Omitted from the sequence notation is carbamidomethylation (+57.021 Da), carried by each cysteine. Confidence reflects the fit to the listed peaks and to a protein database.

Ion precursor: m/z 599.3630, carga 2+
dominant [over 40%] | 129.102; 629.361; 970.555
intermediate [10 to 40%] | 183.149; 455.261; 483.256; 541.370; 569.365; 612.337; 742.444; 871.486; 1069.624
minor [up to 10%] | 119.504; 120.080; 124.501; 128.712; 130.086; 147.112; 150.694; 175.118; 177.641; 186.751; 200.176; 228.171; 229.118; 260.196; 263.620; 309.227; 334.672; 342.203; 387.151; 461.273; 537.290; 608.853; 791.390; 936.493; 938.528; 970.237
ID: KVVEIPASNLK
Probability: 99%
Runners-up: none
Mods: none
Error: -1.2 ppm
Explained intensity: 79%
Bonds covered: 8 of 10
Protein match: Small ribosomal subunit protein uS8 (rpsH, A5FN07)
Location: 22-32
Observed mass: 1196.711 Da
Termini: one end was not made by the enzyme
Fragment matches:
y1: 147.112
y2: 260.196
y4: 461.273
y6: 629.361
y7: 742.444
y8: 871.486
y9: 970.555
y10: 1069.624
b2: 228.171
b5: 569.365
b9: 938.528
y1-H2O: 129.102
y1-NH3: 130.086
y6-NH3: 612.337
b3-H2O: 309.227
a2: 200.176
a5: 541.370
internal-VE: 229.118
internal-VEI: 342.203
internal-PASNL: 483.256

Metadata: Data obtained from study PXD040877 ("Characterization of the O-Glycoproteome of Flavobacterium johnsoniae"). The biological material was derived from Flavobacterium johnsoniae UW101. The sample: strain: UW101; extract: SDS-PAGE gel bands, trypsin digest. Proteolysis was carried out with trypsin. Measurements were performed with Orbitrap Fusion Lumos as the instrument.